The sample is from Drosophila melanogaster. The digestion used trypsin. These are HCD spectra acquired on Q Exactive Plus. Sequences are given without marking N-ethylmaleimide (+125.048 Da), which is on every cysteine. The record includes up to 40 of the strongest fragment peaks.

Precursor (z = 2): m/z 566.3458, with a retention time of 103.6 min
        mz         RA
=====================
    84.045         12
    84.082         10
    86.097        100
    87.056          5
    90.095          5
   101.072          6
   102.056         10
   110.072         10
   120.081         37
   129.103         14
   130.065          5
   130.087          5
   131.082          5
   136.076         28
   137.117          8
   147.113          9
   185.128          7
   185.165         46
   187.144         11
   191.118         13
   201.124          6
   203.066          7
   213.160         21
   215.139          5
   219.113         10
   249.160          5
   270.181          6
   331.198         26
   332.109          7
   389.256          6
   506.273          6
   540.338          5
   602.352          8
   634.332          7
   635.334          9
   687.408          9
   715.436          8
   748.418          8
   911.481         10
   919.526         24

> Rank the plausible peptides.
LVGFISAIPSK
Confidence: 0.99

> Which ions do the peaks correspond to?
84.08: K-17 immonium, 86.10: L/I immonium, 120.08: F immonium, 129.10: y1-18, 130.09: y1-17, 147.11: y1, 185.13: internal AI, 185.17: a2, 201.12: internal IS, 213.16: b2, 249.16: y5-18^2+, 270.18: b3, 331.20: y3, 602.35: y6, 715.44: y7, 919.53: y9

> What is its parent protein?
Glycylpeptide N-tetradecanoyltransferase (Nmt, O61613), residues 198 to 208.

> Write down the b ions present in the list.
b2 and b3.

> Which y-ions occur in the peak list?
y1, y3, y6, y7 and y9.